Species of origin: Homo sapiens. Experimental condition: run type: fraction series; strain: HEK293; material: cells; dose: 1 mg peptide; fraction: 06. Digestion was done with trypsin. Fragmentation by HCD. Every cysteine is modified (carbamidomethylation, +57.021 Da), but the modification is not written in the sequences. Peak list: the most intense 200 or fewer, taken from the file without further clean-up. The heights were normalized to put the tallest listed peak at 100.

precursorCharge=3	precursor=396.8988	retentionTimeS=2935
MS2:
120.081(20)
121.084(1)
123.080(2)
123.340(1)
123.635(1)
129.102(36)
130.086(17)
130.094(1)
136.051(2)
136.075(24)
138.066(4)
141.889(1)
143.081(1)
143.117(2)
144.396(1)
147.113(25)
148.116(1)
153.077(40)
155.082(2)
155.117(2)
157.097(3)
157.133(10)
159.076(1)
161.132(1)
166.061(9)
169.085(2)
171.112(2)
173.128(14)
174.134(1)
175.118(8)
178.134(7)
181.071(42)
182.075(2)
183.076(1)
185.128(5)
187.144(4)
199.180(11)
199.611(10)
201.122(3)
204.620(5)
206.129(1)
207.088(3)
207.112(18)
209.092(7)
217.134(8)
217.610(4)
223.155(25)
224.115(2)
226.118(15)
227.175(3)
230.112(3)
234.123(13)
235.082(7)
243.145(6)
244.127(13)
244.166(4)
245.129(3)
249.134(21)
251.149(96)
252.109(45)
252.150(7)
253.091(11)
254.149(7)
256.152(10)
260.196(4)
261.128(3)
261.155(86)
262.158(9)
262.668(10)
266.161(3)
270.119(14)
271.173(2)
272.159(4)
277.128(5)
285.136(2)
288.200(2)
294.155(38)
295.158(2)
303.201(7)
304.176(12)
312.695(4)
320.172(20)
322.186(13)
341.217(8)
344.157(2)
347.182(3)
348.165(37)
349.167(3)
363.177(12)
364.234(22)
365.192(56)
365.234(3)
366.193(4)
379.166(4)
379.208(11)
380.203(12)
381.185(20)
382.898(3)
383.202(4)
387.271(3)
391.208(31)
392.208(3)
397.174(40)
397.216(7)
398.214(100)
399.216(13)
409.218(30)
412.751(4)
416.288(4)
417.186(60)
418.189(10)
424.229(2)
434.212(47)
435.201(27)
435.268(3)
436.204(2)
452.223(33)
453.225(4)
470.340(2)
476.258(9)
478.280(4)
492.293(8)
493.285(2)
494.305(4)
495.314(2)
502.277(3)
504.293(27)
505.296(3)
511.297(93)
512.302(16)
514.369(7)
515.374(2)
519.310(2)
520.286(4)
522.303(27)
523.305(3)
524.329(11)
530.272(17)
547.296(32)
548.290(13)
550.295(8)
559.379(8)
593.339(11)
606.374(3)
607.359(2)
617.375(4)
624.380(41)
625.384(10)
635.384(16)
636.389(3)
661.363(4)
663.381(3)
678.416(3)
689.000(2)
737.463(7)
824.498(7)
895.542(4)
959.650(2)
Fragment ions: 129.102 -> y1-H2O, 130.086 -> y1-NH3, 147.113 -> y1, 148.116 -> y1+i, 153.077 -> a1, 181.071 -> b1, 182.075 -> b1+i, 199.611 -> y3^2, 217.610 -> b4-H2O^2, 243.145 -> y2-H2O, 244.127 -> y2-NH3, 245.129 -> y2-NH3+i, 254.149 -> int. LAS-H2O, 256.152 -> y4^2, 261.155 -> y2, 262.158 -> y2+i, 266.161 -> a2, 272.159 -> int. LAS, 294.155 -> b2, 295.158 -> b2+i, 312.695 -> y5^2, 347.182 -> b3-H2O, 364.234 -> int. LLH, 365.192 -> b3, 365.234 -> int. LLH+i, 366.193 -> b3+i, 380.203 -> y3-H2O, 381.185 -> y3-NH3, 412.751 -> y7^2, 424.229 -> a4, 434.212 -> b4-H2O, 452.223 -> b4, 453.225 -> b4+i, 493.285 -> y4-H2O, 511.297 -> y4, 512.302 -> y4+i, 547.296 -> b5-H2O, 607.359 -> y5-NH3, 624.380 -> y5, 625.384 -> y5+i, 737.463 -> y6, 824.498 -> y7, 895.542 -> y8
Best match: (+43.01)-HLASLLLHNK (prob. 99%)
Molecular formula: C53H89N17O14
Share of listed intensity explained: 40%
Protein: DDB1- and CUL4-associated factor 1 (DCAF1, Q9Y4B6)
Residues: 377-386
Organism: Homo sapiens